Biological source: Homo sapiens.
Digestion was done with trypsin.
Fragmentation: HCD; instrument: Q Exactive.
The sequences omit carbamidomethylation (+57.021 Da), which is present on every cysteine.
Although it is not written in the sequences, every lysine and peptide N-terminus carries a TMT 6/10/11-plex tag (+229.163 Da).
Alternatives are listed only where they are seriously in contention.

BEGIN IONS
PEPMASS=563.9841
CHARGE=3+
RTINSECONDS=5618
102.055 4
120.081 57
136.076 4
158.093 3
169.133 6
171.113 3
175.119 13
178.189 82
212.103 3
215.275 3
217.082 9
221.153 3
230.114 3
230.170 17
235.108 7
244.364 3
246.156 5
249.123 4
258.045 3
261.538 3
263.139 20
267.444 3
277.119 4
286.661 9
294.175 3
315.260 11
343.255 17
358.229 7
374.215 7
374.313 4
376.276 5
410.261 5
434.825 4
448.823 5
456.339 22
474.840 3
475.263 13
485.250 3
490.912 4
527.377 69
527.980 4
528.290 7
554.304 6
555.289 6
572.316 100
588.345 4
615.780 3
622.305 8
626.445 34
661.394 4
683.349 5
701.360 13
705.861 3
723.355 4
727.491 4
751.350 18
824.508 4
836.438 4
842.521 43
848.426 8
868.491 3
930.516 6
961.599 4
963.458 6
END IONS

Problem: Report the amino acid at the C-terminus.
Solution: R = arginine.

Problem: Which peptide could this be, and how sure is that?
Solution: ILAVTDFEPTQAR - secure

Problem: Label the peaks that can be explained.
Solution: y1 at 175.119 | y2 at 246.156 | y3 at 374.215 | y4 at 475.263 | y5 at 572.316 | y5(2+) at 286.661 | y6 at 701.360 | y7 at 848.426 | y8 at 963.458 | b1 at 343.255 | b2 at 456.339 | b3 at 527.377 | b4 at 626.445 | b5 at 727.491 | b6 at 842.521 | y1-17 at 158.093 | y5-18 at 554.304 | y5-17 at 555.289 | y6-18 at 683.349 | b6-18 at 824.508 | a1 at 315.260 | int(AV) at 171.113 | int(TQ-18) at 212.103 | int(TD) at 217.082 | int(TQ) at 230.114 | int(FE-28) at 249.123 | int(FE) at 277.119 | imm. E at 102.055 | imm. F at 120.081 | tag ion at 230.170

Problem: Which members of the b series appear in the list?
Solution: b1, b2, b3, b4, b5 and b6.

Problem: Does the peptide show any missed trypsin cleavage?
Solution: It has none.

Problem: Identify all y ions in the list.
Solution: y1, y2, y3, y4, y5, y6, y7 and y8.

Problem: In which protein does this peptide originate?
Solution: Endoplasmic reticulum aminopeptidase 2 (ERAP2, Q6P179), residues 193 to 205.